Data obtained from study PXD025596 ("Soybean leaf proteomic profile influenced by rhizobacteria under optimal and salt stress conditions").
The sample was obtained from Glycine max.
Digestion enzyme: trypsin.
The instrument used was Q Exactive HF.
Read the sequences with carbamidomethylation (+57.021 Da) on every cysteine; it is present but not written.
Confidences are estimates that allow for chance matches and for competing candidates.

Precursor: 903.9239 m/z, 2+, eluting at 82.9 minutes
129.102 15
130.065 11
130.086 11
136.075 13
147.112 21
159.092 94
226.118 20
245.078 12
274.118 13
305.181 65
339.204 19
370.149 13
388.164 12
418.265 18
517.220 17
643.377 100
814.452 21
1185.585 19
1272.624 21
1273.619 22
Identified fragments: y1+ 147.112, y3+ 305.181, y4+ 418.265, y6+ 643.377, y12+ 1185.585, y13+ 1272.624, b4+ 388.164, y1-H2O+ 129.102, y1-NH3+ 130.086, b4-H2O+ 370.149, b5-H2O+ 517.220, internal PQ 226.118, internal SW 274.118, internal PQI 339.204, imm(W) 159.092, y13+ isotope 1273.619
Ranked matches:
#1 GSWGFSGANEGNPQISAK (90%)
Mods: none | Theoretical neutral mass: 1805.8333 Da | Bond coverage: 7 of 17 | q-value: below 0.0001 | Precursor neutral mass: 1805.833 Da